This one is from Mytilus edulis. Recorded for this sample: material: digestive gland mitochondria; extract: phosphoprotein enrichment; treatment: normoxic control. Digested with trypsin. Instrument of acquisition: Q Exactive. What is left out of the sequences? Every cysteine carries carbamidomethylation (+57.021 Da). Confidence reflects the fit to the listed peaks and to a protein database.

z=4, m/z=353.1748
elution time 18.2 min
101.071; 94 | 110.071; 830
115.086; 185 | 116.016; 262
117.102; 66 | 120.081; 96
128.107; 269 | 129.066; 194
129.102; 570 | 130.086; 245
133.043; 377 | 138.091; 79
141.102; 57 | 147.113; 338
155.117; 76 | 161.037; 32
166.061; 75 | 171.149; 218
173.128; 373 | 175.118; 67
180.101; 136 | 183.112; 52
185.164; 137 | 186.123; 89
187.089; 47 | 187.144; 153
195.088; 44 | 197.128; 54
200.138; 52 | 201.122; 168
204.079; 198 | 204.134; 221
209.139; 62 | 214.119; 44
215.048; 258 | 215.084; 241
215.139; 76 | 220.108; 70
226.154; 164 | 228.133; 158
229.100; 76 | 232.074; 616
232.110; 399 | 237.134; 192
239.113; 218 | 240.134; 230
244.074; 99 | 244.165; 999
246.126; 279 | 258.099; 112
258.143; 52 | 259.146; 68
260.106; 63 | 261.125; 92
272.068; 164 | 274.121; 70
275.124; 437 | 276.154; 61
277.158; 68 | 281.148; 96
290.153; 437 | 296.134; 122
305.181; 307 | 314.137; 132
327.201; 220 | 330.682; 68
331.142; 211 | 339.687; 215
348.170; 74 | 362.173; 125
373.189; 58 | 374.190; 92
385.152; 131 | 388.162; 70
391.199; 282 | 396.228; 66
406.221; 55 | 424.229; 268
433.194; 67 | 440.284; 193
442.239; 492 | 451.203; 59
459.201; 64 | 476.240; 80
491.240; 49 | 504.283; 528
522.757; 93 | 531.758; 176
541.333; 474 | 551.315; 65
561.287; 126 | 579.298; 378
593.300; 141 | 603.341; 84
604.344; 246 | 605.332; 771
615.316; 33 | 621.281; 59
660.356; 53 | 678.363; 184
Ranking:
1) ACVQCLVHHTGK, high
Error: -0.2 ppm | Intensity explained: 39% | Backbone bonds with an ion: 10 of 11 | Precursor neutral mass: 1408.670 Da | Order not fixed by the main ion series: A1-C2
Annotation: Imm-H (110.071), b2 (232.074), y1-H2O (129.102), y4 (442.239), y5 2+ (290.153), y5 (579.298), Imm-C(cam) (133.043), y1 (147.113), y3 (305.181), y4-H2O (424.229), y1-NH3 (130.086), y2 (204.134), y6 2+ (339.687), b3 (331.142), a2 (204.079), y6 (678.363), y9-NH3 2+ (531.758), y5-H2O (561.287), int. HTG (296.134), y5-H2O 2+ (281.148), Imm-Q (101.071), int. VHH (374.190), y2-H2O (186.123), y8 2+ (476.240), int. CVQ (388.162), y6-H2O 2+ (330.682), int. HHTG (433.194), y7 2+ (396.228), b4 (459.201), int. CLV (373.189), y6-H2O (660.356)